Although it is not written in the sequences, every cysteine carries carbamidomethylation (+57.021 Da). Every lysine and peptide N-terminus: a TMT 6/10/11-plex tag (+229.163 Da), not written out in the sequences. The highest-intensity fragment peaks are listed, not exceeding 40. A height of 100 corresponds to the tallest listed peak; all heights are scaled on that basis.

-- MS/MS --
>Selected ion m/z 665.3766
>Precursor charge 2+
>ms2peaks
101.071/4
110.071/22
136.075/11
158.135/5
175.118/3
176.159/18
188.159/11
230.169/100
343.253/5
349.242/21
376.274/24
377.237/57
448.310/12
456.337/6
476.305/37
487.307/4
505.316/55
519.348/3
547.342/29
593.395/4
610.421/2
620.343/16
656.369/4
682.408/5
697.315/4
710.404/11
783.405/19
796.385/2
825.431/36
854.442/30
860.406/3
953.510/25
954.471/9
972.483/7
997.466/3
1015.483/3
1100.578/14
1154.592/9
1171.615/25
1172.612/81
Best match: FVAYDEK (confidence 99%)
Modified residues: only the fixed ones
Backbone bonds with an ion: 6 of 6
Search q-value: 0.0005
Observed mass: 1328.739 Da
Order taken from the database: none
Fragment annotation: y1 (376.274) | y2 (505.316) | y3 (620.343) | y4 (783.405) | y5 (854.442) | y6 (953.510) | b1 (377.237) | b2 (476.305) | b3 (547.342) | b4 (710.404) | b5 (825.431) | b6 (954.471) | y2-H2O (487.307) | a1 (349.242) | a2 (448.310) | a3 (519.348) | a4 (682.408) | prec-H2O²⁺ (656.369) | immonium Y (136.075) | tag ion (230.169)

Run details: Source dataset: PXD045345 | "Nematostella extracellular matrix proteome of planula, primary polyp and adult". The specimen is from Nematostella vectensis. Sample conditions: material: decellularized mesoglea (extracellular matrix). Enzymatic digestion was performed using trypsin. Which instrument? Q Exactive.